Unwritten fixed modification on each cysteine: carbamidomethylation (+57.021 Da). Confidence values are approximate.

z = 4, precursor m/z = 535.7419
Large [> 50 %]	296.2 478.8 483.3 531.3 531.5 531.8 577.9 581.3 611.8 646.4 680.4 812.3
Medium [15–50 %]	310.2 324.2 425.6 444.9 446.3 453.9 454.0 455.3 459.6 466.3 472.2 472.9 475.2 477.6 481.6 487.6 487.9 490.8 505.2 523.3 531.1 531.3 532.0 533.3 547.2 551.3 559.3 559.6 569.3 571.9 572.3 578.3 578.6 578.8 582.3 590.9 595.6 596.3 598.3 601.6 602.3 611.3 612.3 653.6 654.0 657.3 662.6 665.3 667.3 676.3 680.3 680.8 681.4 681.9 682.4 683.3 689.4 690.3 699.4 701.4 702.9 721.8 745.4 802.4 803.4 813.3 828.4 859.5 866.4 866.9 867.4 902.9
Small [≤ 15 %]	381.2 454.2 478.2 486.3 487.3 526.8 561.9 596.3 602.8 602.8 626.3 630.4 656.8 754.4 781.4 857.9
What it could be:
* HWGSTNEHGSEHTVDGVKY (confident, 99%)
Modified residues: none
Calculated monoisotopic mass: 2138.9406 Da
Precursor error: -1.0 ppm
Bonds covered: 13 of 18
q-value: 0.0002
Taxon: Homo sapiens
Observed mass: 2138.938 Da
Order not fixed by the main ion series: H1-W2, S4-T5, N6-E7, G9-S10, K18-Y19
Ion assignments:
a2	296.2
y2	310.2
b2	324.2
b3	381.2
y4	466.3
b8^2+	475.2
precursor-18^4+	531.3
b10^2+	547.2
b5-18	551.3
b5	569.3
y5	581.3
y5 isotope	582.3
y11^2+	596.3
b11^2+	611.8
y6	680.4
y7	781.4
b7	812.3
b7 isotope	813.3
b16^2+	866.4

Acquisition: The sample under study is from Homo sapiens. Experimental condition: material: neural retina; clinical group: healthy (no visual impairment). Digestion protease: chymotrypsin. Acquisition instrument: timsTOF Pro 2. Fragments were measured at unit resolution, so match them within 0.5 m/z.